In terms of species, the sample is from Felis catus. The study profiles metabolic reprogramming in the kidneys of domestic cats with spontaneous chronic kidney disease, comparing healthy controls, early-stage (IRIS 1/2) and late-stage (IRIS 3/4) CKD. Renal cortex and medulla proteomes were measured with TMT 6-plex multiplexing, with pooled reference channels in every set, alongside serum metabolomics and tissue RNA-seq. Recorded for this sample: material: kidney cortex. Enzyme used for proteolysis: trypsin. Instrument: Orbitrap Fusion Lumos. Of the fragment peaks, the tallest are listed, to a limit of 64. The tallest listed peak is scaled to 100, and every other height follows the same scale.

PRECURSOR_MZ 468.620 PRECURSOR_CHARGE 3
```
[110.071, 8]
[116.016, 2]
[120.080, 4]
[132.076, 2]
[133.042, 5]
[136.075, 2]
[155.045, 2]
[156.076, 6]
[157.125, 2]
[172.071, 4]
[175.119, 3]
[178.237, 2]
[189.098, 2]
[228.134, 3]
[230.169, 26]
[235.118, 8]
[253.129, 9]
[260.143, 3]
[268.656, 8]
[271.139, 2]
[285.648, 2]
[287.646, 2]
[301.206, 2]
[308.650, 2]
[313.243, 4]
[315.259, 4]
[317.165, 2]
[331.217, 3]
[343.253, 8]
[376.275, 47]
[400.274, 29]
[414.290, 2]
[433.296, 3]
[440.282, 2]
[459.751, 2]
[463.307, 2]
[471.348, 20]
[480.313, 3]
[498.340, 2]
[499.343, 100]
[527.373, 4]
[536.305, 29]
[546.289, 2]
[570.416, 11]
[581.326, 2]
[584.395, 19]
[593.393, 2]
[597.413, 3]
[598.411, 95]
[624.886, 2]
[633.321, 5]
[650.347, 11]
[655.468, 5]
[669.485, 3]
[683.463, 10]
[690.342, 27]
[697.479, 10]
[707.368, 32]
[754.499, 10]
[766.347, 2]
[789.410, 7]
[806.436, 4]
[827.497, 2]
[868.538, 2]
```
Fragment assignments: 376.275 y1 +K[TMT6plex] | 536.305 y2 +C[Carbamidomethyl] | 268.656 y2^2 | 650.347 y3 +N | 707.368 y4 +G | 806.436 y5 +V | 343.253 b1 +[TMT6plex]-I | 400.274 b2 +G | 499.343 b3 +V | 598.411 b4 +V | 697.479 b5 +V | 754.499 b6 +G | 868.538 b7 +N | 260.143 y2-NH3^2 | 633.321 y3-NH3 | 317.165 y3-NH3^2 | 690.342 y4-NH3 | 789.410 y5-NH3 | 315.259 a1 | 471.348 a3 | 570.416 a4 | 669.485 a5 | 172.071 internal-GN | 271.139 internal-VGN | 133.042 imm(C(cam)) | 230.169 cleaved tag
Rank 1: [TMT6plex]-IGVVVGNC[Carbamidomethyl]K[TMT6plex]
Reliability: secure
Mods: a TMT 6/10/11-plex tag on the N-terminus, carbamidomethylation on C8 and a TMT 6/10/11-plex tag on K9
Molecular formula: C56[13C]8H112N14[15N]2O16S
Monoisotopic mass: 1402.8372 Da
Backbone bonds with an ion: 8 of 8
From protein: Peroxisomal bifunctional enzyme (EHHADH, A0ABI8A615)
Protein positions: 552-560
Protein's organism: Felis catus
Neutral mass: 1402.838 Da